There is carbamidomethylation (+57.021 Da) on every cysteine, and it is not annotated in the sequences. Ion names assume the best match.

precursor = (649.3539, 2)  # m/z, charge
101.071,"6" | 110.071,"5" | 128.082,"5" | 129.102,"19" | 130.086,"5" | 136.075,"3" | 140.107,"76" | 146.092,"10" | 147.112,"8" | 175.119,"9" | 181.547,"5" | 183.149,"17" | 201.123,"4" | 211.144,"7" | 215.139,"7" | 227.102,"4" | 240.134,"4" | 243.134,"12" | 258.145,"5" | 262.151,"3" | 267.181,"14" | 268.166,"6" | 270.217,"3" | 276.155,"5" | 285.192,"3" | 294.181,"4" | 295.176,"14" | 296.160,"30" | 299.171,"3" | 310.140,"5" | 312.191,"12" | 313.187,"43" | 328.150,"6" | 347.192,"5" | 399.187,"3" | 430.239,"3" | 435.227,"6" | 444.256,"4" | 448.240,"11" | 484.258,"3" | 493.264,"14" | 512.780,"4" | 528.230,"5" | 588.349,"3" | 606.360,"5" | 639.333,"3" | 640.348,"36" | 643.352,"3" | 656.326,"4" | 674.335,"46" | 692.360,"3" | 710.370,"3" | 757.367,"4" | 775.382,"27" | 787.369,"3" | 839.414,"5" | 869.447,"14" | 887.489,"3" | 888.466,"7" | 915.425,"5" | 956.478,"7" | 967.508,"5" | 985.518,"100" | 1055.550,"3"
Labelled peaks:
147.112: y(1) +K
276.155: y(2) +E
347.192: y(3) +A
448.240: y(4) +T
674.335: y(6) +PE
775.382: y(7) +T
888.466: y(8) +I
985.518: y(9) +P
493.264: y(9)^2+
313.187: b(2) +QK(+56.03)
129.102: y(1)-H2O
130.086: y(1)-NH3
258.145: y(2)-H2O
656.326: y(6)-H2O
757.367: y(7)-H2O
967.508: y(9)-H2O
484.258: y(9)-H2O^2+
295.176: b(2)-H2O
296.160: b(2)-NH3
606.360: b(5)-H2O
101.071: a(1)
285.192: a(2)
640.348: prec-H2O^2+
183.149: internal PI-CO
211.144: internal PI
215.139: internal IT
227.102: internal PE
294.181: internal PIT-H2O
310.140: internal TPE-H2O
312.191: internal PIT
328.150: internal TPE
399.187: internal PETA
528.230: internal PETAE
639.333: internal PITPET
Top candidate: QK(+56.03)PITPETAEK
Confidence: high
Modified residues: propionylation on K2; Theoretical neutral mass: 1296.6925 Da; Error: +0.6 ppm; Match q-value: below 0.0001; Order not shown by the fragments: Q1-K2, P6-E7

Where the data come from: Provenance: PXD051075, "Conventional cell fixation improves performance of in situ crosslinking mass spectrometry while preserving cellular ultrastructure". The study covers Escherichia coli and Homo sapiens. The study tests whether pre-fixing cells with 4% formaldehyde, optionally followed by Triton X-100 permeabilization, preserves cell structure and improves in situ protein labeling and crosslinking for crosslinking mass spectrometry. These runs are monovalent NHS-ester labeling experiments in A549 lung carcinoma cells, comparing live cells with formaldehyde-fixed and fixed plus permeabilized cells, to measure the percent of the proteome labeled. The digest was prepared with trypsin. The mass spectrometer used was Orbitrap Eclipse, with HCD as the fragmentation method.